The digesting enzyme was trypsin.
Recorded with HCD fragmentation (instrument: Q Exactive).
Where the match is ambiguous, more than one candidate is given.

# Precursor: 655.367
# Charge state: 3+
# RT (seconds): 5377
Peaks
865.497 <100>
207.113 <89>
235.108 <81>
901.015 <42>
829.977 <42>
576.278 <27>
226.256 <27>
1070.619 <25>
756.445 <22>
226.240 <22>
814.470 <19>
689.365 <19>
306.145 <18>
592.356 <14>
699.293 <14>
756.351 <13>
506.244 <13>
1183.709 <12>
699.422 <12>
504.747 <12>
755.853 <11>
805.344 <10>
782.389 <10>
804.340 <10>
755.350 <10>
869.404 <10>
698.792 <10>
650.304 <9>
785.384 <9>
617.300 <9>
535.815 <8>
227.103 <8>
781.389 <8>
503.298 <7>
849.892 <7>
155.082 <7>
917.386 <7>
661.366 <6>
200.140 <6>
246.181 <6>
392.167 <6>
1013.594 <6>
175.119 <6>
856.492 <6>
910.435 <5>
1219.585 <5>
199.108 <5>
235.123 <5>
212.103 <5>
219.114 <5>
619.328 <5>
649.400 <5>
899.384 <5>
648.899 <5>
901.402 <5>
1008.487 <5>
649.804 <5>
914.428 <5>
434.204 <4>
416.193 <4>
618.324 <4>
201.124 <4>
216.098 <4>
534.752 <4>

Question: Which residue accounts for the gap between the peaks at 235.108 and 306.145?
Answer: A difference of 71.037 is observed; it matches alanine (A), residue mass 71.037.

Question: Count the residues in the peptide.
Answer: Residue count: 19.

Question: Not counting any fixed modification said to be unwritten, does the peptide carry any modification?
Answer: No, none.

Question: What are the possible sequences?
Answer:
- YAAFNTLLGAKPIEGATVK | 99%

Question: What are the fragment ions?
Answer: internal AK (200.140); y4-NH3²⁺ (201.124); a2 (207.113); internal NT (216.098); internal AF (219.114); b2 (235.108); y2 (246.181); b3 (306.145); internal AFNT (434.204); y11²⁺ (535.815); y12²⁺ (592.356); y13²⁺ (648.899); y13²⁺ iso1 (649.400); y14²⁺ (699.422); y15²⁺ (756.445); b7 (781.389); y8 (814.470); y16²⁺ (829.977); y17-H2O²⁺ (856.492); y17²⁺ (865.497); y18²⁺ (901.015); y10 (1013.594); y11 (1070.619); y12 (1183.709)

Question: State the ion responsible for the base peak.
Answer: The signal at m/z 865.497 corresponds to y17²⁺, namely the last 17 residues (AFNTLLGAKPIEGATVK), charge 2+.

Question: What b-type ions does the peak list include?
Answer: b2, b3 and b7.